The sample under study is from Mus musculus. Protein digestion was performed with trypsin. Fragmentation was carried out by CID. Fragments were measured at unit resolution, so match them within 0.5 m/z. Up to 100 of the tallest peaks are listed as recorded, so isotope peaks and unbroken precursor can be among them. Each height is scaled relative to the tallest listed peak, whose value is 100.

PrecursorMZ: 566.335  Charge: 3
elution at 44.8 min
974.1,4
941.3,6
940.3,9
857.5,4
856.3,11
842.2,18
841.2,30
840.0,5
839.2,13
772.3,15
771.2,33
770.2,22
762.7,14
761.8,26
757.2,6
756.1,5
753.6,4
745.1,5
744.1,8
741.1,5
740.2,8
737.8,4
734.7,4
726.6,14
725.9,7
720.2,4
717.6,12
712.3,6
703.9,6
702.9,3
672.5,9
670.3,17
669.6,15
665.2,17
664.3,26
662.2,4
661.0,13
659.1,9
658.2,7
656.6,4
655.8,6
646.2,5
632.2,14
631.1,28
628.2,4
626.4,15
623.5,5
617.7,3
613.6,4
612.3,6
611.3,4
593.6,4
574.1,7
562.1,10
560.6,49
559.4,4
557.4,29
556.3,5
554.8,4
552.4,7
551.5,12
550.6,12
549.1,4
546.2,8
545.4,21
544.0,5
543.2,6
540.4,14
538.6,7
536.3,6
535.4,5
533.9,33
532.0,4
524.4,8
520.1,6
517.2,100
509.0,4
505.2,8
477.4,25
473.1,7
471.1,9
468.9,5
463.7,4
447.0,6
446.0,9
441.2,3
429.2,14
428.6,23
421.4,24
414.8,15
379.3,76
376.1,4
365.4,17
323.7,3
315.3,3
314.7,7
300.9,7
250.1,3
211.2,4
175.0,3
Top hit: (tmt)-LREEVPLGQSIAR
Conf.: very strong
PTMs: a TMT 6/10/11-plex tag on the N-terminus
Calculated mass: 1695.9835 Da
Bonds covered: 8 of 12
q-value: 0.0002
Stretches of unproven order: L1-E4, G8-Q9
Peaks accounted for: b4++ (379.3), precursor-H2O+++ (560.6), b7++ (533.9), y8 (841.2), b6++ (477.4), y8++ (421.4), y8 13C (842.2), b10++ (670.3), b9++ (626.4), b11++ (726.6), y4-NH3 or b5++ (429.2), b10-H2O++ (661.0), b11-H2O++ (717.6), b5 (856.3), y9++ (471.1), b5 13C (857.5), y1 (175.0)